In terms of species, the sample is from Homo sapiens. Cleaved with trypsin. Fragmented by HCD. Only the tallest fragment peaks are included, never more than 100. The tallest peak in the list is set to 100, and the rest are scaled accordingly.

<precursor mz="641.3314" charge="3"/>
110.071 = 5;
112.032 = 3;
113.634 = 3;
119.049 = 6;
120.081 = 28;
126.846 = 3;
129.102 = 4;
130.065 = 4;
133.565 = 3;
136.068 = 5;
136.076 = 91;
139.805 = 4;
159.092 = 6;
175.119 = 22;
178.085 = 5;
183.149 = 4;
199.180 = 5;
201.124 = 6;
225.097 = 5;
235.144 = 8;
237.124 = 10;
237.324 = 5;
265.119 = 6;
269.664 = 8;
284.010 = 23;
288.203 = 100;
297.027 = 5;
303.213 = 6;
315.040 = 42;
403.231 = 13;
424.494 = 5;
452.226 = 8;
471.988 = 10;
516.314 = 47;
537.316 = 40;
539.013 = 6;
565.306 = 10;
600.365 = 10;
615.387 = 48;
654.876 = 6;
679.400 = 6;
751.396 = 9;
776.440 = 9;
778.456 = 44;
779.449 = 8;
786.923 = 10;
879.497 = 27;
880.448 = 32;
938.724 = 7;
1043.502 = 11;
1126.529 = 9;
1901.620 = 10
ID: LNSHIWEYTYVLDIR, probability 0.99
Modifications: none | Elemental formula: C90H132N22O25 | Monoisotopic mass: 1920.9734 Da | Error: -0.5 ppm | Taxon: Homo sapiens | Stretches of unproven order: L1-H4
Annotated peaks:
110.071 → imm H
136.076 → imm Y
159.092 → imm W
175.119 → y1
225.097 → internal-SH
237.124 → internal-YT-CO
265.119 → internal-YT
288.203 → y2
403.231 → y3
452.226 → b4
516.314 → y4
537.316 → a5
565.306 → b5
615.387 → y5
751.396 → b6
778.456 → y6
879.497 → y7
880.448 → b7
1043.502 → b8
1126.529 → b9-H2O